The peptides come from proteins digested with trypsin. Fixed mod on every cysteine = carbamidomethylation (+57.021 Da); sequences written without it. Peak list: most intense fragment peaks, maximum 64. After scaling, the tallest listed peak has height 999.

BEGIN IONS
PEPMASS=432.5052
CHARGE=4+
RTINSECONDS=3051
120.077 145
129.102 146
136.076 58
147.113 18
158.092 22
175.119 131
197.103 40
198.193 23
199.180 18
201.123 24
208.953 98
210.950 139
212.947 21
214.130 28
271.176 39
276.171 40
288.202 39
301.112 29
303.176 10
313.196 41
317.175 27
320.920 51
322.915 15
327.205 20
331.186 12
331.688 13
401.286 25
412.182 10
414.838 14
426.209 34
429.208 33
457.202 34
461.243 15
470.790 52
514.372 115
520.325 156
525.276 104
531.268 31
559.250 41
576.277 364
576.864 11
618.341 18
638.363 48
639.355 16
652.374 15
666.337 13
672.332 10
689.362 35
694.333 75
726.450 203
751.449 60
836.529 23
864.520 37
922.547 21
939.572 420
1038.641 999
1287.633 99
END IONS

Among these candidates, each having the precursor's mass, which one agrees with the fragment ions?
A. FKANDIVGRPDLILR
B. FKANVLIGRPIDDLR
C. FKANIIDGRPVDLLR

Chosen: A (FKANDIVGRPDLILR). b and y ions matched: 11 for A, 4 for B and 5 for C.

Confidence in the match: 0.99
Peak annotations: 158.092 is y1-NH3, 175.119 is y1, 214.130 is int(GR), 271.176 is y2-NH3, 276.171 is b2, 288.202 is y2, 301.112 is int(AND), 313.196 is int(VGR), 401.286 is y3, 426.209 is int(GRPD), 429.208 is int(KAND), 461.243 is b4, 514.372 is y4, 559.250 is b5-NH3, 576.277 is b5, 672.332 is b6-NH3, 689.362 is b6, 726.450 is y6, 922.547 is y8-NH3, 939.572 is y8, 1038.641 is y9